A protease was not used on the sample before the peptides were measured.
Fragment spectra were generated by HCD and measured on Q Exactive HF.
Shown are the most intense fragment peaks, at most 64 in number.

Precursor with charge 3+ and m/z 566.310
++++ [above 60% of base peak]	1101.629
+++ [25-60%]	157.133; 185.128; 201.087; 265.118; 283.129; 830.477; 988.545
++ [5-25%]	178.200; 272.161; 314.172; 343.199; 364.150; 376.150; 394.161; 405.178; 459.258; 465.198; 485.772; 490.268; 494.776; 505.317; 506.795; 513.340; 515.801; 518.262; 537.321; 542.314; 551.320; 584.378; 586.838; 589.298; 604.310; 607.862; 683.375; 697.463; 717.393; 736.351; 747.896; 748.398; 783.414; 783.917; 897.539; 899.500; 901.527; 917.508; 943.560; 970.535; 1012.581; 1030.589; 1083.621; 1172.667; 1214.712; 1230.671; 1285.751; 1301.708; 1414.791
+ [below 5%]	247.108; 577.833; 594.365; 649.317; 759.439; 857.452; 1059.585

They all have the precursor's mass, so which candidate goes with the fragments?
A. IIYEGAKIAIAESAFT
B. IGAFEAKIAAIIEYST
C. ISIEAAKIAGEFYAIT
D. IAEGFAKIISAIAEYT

D, namely IAEGFAKIISAIAEYT. Tally of matched b and y ions: 0 for A, 5 for B, 4 for C and 16 for D.

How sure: 99%
Annotation: 283.129 is y2; 185.128 is b2; 314.172 is b3; 518.262 is b5; 589.298 is b6; 717.393 is b7; 830.477 is b8; 943.560 is b9; 1030.589 is b10; 515.801 is b10(2+); 1101.629 is b11; 551.320 is b11(2+); 1214.712 is b12; 607.862 is b12(2+); 1285.751 is b13; 1414.791 is b14; 265.118 is y2-H2O; 394.161 is y3-H2O; 465.198 is y4-H2O; 649.317 is y6-H2O; 736.351 is y7-H2O; 683.375 is y13-H2O(2+); 747.896 is y14-H2O(2+); 783.414 is y15-H2O(2+); 1012.581 is b10-H2O; 506.795 is b10-H2O(2+); 1083.621 is b11-H2O; 542.314 is b11-H2O(2+); 157.133 is a2; 490.268 is a5; 201.087 is int(AE); 272.161 is int(ISA); 343.199 is int(SAIA); 364.150 is int(AEY); 405.178 is int(AEGF); 748.398 is y14-H2O(2+) iso1; 783.917 is y15-H2O(2+) iso1